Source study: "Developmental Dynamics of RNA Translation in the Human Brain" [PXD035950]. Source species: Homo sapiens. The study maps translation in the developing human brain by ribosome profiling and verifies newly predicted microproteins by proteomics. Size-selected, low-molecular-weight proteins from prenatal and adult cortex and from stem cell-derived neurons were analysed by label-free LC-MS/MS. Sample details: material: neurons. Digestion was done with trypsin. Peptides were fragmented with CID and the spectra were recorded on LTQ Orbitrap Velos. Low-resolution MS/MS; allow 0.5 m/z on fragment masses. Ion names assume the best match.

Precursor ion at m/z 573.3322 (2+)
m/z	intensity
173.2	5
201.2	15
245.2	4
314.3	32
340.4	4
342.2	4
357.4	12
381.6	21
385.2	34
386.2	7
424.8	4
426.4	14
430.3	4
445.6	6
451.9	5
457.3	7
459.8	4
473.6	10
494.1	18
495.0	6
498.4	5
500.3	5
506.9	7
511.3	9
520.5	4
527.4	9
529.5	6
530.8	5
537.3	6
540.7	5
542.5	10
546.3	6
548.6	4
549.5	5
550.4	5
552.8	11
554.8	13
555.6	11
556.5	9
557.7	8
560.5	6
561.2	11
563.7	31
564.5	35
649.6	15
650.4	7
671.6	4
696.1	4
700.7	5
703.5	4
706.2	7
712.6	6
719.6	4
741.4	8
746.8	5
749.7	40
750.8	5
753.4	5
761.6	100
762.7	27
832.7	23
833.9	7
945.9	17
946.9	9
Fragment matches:
mz,ion
430.3,y4
761.6,y7
381.6,y7^2
832.7,y8
945.9,y9
473.6,y9^2
201.2,b2
314.3,b3
385.2,b4
173.2,a2
357.4,a4
564.5,precursor-H2O^2
386.2,b4 iso1
762.7,y7 iso1
946.9,y9 iso1
Putative peptide: AELAPAYAVLK, firm
PTMs: none; Theoretical neutral mass: 1144.6492 Da; Bonds covered: 4 of 10; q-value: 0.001; Protein match: NADPH-dependent 3-demethoxyubiquinone 3-hydroxylase, mitochondrial (COQ7, Q99807); Observed mass: 1144.650 Da; Termini: one end was not made by the enzyme